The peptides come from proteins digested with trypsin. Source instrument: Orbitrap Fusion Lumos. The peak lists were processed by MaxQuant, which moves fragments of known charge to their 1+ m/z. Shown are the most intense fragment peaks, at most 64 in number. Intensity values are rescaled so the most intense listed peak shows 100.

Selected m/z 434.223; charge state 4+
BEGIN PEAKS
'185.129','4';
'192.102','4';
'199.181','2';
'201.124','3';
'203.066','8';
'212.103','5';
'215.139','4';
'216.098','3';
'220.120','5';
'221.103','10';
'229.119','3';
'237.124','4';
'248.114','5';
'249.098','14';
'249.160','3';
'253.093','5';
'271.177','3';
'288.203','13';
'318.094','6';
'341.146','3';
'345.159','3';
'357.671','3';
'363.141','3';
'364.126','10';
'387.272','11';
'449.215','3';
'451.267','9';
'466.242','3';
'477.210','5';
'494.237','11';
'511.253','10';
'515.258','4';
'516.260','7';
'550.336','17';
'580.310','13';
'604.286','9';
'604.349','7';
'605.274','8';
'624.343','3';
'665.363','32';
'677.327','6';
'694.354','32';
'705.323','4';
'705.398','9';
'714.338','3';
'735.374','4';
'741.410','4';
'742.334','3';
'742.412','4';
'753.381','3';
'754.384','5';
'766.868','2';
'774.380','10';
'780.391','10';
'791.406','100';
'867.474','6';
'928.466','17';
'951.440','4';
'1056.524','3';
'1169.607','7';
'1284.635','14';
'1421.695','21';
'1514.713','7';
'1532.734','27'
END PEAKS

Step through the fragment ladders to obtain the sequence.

The precursor at m/z 434.223 with charge 4+ has a neutral mass of 1732.863 Da.

y series, read from the C-terminus, beginning at water plus a proton (19.018):
y2 288.203: +269.185 = possibly L/I + R
y3 451.267: +163.064 = Y
y4 580.310: +129.043 = E
y5 694.354: +114.044 = N
y6 791.406: +97.052 = P
y7 928.466: +137.060 = H
y8 1056.524: +128.058 = Q
y9 1169.607: +113.083 = L/I
y10 1284.635: +115.028 = D
y11 1421.695: +137.060 = H
MH+ minus the last y ion: 312.18 = residues left unassigned

Sequence with mass gaps: {312.18}HDLQHPNEY{269.185}. L stands for leucine or isoleucine, which have the same mass.

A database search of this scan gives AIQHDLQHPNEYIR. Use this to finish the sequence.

312.18: AIQ, 312.180 by calculation
269.185: IR, 269.185 by calculation
Calculated mass 1732.865 Da; observed 1732.863 Da.

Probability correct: 0.99
Labelled peaks: y2 288.203, y3 451.267, y4 580.310, y5 694.354, y6 791.406, y7 928.466, y8 1056.524, y9 1169.607, y10 1284.635, y11 1421.695, b2 185.129, b13^2 780.391, y2-17 271.177, y5-17 677.327, y6-17 774.380, y12-17 1532.734, y12-17^2 766.868, int. DL-28 201.124, int. PN 212.103, int. DL 229.119, int. HD 253.093, int. PNE 341.146, int. IQHD 494.237